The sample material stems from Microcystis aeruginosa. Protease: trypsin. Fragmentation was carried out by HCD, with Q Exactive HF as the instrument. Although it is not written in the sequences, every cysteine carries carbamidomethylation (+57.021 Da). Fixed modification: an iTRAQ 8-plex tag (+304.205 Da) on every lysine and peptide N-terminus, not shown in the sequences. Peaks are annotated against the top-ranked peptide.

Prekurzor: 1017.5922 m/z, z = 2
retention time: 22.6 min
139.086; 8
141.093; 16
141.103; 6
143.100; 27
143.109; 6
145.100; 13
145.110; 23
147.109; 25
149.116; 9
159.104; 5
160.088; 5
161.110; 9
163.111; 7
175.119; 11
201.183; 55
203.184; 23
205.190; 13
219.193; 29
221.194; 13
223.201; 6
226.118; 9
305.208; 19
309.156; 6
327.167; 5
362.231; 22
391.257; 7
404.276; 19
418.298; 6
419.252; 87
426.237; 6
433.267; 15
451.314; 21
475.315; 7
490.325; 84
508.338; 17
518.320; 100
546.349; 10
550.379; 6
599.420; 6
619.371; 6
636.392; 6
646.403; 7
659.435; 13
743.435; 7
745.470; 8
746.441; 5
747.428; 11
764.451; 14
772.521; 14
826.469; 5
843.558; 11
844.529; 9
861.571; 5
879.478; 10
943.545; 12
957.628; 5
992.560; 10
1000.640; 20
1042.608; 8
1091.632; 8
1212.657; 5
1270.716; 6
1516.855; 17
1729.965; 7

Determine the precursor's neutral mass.
It comes to 2033.170 Da, via (m/z − 1.00728) × 2.

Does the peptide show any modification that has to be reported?
No, none to report.

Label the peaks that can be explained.
internal PQ (226.118); tag ion (305.208); b1 (362.231); a2 (391.257); b2 (419.252); y1 (451.314); a3 (490.325); y2 (508.338); b3 (518.320); y3-NH3 (619.371); y3 (636.392); b5 (743.435); y4-H2O (746.441); y4-NH3 (747.428); y4 (764.451); b6-H2O (826.469); y5 (879.478); b7 (943.545); y6 (992.560); b8 (1042.608); y7 (1091.632); b10 (1270.716); y11 (1516.855)

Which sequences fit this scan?
GGVPQTVVLDQQGK (prob. 99%)

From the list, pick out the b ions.
b1, b2, b3, b5, b7, b8 and b10.

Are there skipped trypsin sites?
No missed cleavages.